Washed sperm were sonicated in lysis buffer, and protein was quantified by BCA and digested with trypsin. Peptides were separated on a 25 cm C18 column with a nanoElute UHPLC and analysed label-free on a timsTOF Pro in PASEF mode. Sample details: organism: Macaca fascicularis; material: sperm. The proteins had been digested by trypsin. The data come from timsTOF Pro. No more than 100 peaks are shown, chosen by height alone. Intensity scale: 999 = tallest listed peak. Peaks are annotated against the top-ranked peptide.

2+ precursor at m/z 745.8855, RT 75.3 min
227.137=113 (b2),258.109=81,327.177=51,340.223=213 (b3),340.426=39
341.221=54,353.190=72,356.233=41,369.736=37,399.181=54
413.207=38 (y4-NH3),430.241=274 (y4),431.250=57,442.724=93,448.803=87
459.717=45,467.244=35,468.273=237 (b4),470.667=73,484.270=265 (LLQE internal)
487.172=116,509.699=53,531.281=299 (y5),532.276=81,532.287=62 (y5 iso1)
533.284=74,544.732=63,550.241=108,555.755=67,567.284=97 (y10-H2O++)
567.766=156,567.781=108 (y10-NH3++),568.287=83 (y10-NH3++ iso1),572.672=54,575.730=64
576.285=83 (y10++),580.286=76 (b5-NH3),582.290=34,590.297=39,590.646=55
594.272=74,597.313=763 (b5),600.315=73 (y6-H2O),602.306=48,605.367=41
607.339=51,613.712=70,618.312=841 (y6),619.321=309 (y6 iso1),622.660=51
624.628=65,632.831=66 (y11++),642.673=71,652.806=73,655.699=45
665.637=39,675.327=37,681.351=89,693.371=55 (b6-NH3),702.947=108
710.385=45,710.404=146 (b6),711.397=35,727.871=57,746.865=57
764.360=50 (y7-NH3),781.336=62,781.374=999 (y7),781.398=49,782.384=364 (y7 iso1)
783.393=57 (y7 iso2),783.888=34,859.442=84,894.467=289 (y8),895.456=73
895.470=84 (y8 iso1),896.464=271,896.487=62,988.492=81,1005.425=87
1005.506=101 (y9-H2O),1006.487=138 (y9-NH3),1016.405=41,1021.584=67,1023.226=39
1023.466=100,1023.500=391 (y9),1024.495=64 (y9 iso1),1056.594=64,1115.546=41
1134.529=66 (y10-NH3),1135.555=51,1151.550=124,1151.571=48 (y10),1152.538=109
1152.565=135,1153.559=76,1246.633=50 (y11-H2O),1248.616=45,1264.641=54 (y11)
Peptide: [+42.0106]-ALLQELYSTPASR (prob. 99%)
Modifications: acetylation on the N-terminus | Formula: C66H107N17O22 | Error: -14.2 ppm | Share of listed intensity explained: 61% | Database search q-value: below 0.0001 | Observed mass: 1489.756 Da | Residues the ladder does not order: A1-L2, P10-R13